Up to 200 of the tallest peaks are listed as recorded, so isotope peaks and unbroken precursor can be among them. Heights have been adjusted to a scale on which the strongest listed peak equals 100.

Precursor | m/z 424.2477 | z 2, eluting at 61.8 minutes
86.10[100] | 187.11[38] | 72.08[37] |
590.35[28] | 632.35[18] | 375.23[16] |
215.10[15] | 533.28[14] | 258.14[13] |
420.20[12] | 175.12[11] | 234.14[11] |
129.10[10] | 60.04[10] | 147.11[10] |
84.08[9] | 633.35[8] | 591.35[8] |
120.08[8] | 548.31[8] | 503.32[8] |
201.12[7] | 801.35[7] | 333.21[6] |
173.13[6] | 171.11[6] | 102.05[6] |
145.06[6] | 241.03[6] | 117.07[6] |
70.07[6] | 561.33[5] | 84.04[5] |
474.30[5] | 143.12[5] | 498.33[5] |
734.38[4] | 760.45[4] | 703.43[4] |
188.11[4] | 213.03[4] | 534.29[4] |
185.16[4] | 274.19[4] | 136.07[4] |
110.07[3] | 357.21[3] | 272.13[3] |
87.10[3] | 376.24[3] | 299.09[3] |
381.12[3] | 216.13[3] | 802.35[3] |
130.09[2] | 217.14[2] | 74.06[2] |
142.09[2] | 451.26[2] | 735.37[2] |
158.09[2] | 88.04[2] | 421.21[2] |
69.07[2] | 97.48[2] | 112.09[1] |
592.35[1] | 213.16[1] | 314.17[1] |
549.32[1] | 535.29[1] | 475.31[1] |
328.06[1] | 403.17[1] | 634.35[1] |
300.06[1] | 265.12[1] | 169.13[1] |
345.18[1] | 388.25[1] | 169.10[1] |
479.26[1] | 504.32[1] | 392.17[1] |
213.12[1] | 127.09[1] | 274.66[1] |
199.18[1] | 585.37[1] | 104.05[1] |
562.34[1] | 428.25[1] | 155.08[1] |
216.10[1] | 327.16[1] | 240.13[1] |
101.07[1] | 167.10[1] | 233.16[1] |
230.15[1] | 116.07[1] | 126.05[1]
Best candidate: SGLSGIVSK, very high, 99%
Modified residues: none | Calculated mass: 846.4811 Da | Precursor error: -0.3 ppm | Cleavages seen: 7 of 8 | Species: Saccharomyces cerevisiae | Residues the ladder does not order: G5-I6
Fragment ions:
60.04	a1
72.08	immonium V
84.08	immonium K-NH3
86.10	immonium L/I
87.10	immonium L/I iso1
117.07	a2
129.10	y1-H2O
130.09	y1-NH3
143.12	int(GL-CO)
145.06	b2
147.11	y1
169.10	int(VS-H2O)
171.11	int(GL)
173.13	int(LS-CO)
185.16	int(IV-CO)
187.11	int(VS)
188.11	int(VS) iso1
201.12	int(LS)
213.16	int(IV)
216.13	y2-H2O
230.15	a3
234.14	y2
240.13	b3-H2O
258.14	b3
327.16	b4-H2O
333.21	y3
345.18	b4
357.21	int(SGIV)
503.32	y5
504.32	y5 iso1
590.35	y6
591.35	y6 iso1
703.43	y7
760.45	y8
Likely co-fragmented peptide: DVVLMNR, charge 2, m/z 423.73; its peaks: y1 175.12, b2 215.10, b3 314.17, y3 420.20, y4 533.28, y5 632.35

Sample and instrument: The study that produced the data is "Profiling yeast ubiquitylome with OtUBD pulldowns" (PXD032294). The analysed material came from Saccharomyces cerevisiae. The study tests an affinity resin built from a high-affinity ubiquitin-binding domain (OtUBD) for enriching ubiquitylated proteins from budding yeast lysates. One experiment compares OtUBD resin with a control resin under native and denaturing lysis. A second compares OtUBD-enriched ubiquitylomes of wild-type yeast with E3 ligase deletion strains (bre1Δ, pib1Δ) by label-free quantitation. Sample conditions: material: whole cell lysate, affinity pulldown eluate; medium: YPD; time: mid-exponential phase. Proteins were subjected to digestion with trypsin. Tandem mass spectra were obtained on Q Exactive.